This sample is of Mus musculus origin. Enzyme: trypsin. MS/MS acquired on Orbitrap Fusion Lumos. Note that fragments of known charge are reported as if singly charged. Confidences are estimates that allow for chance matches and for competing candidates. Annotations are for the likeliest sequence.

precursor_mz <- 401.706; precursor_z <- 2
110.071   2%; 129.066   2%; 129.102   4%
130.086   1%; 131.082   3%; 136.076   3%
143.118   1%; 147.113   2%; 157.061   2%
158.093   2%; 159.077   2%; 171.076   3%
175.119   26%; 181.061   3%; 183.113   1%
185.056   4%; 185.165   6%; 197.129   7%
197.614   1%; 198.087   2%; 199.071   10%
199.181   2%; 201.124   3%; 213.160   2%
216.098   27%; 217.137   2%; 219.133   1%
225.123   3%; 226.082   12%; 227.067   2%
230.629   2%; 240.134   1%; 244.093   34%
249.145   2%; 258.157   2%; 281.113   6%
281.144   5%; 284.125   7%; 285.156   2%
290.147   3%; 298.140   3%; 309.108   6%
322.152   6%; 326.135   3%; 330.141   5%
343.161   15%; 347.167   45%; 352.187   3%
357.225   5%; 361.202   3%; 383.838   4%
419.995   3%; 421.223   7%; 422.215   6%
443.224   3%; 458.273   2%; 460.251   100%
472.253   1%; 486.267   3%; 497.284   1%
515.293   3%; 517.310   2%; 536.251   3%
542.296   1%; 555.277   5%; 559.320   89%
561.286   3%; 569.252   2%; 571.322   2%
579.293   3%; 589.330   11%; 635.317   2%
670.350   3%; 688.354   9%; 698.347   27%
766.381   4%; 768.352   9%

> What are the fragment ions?
y1 +R (175.119), y2 +D (290.147), y3 +G (347.167), y4 +L (460.251), y4^2+ (230.629), y5 +V (559.320), b2 +NE (244.093), b3 +V (343.161), y1-17 (158.093), y3-17 (330.141), y4-17 (443.224), y5-17 (542.296), y6-18 (670.350), b2-18 (226.082), b2-17 (227.067), b3-17 (326.135), a2 (216.098), internal VL-28 (185.165), internal VL (213.160)

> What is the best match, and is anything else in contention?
{"NEVLGDR": "secure"}

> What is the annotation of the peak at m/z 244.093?
m/z 244.093 corresponds to b2, i.e. the first 2 residues (NE), charge 1+.

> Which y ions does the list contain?
y1, y2, y3, y4 and y5.